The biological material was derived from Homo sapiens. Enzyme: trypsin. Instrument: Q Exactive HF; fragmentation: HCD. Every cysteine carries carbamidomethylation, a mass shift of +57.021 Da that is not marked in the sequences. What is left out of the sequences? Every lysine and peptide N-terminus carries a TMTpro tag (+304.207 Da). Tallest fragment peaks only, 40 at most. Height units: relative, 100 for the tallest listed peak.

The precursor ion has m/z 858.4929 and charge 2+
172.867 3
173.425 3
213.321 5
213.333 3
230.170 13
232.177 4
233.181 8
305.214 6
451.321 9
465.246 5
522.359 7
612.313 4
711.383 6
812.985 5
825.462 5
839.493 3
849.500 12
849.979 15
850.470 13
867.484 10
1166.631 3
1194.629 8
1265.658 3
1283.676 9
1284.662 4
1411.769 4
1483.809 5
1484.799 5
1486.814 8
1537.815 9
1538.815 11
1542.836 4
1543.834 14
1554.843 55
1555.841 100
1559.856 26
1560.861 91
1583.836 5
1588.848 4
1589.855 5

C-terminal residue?
That is lysine (K).

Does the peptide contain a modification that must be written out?
No.

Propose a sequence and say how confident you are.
{"CFVRPTEAK": 0.99}

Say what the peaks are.
- precursor-17^2, 849.98
- y5, 849.50
- b4, 867.48
- y1, 451.32
- b7, 1194.63
- y2, 522.36
- intact tag, 305.21
- b3, 711.38
- b1, 465.25
- b2, 612.31
- a4, 839.49
- b8, 1265.66
- a7, 1166.63